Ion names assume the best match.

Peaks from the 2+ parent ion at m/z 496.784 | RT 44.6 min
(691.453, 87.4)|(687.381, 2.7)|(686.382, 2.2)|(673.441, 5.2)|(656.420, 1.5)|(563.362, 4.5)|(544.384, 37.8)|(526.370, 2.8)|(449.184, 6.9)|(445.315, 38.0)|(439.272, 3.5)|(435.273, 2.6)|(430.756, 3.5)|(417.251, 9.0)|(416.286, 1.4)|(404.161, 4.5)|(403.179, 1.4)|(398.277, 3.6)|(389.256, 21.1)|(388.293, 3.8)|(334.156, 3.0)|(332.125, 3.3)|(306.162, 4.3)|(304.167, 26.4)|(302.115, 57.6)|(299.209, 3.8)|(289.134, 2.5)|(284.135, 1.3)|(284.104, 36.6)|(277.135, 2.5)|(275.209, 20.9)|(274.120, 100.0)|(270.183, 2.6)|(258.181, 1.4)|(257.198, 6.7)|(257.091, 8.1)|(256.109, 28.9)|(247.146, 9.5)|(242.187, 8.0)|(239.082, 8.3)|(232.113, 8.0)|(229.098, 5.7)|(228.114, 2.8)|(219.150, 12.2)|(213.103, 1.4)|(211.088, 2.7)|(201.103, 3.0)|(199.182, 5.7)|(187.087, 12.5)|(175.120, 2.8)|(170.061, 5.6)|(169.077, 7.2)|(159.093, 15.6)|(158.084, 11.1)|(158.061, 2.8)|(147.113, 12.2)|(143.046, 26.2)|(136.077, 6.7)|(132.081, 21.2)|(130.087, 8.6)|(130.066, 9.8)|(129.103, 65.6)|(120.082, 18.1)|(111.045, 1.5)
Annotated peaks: 147.113 -> y1, 275.209 -> y2, 388.293 -> y3, 445.315 -> y4, 544.384 -> y5, 691.453 -> y6, 439.272 -> y7++, 302.115 -> b2, 449.184 -> b3, 129.103 -> y1-H2O, 130.087 -> y1-NH3, 257.198 -> y2-H2O, 258.181 -> y2-NH3, 430.756 -> y7-NH3++, 284.104 -> b2-H2O, 274.120 -> a2, 219.150 -> internal FV-CO, 242.187 -> internal LK, 247.146 -> internal FV, 270.183 -> internal VGL, 299.209 -> internal GLK, 304.167 -> internal FVG, 306.162 -> internal WF-CO, 334.156 -> internal WF, 398.277 -> internal VGLK, 417.251 -> internal FVGL, 120.082 -> imm F, 159.093 -> imm W
Candidate: N[Deamidated]WFVGLKK (firm)
PTMs: deamidation on N1; Elemental formula: C49H73N11O11; Organism: Homo sapiens

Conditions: Sample origin: Homo sapiens. Protease used: trypsin. Frag. method: HCD.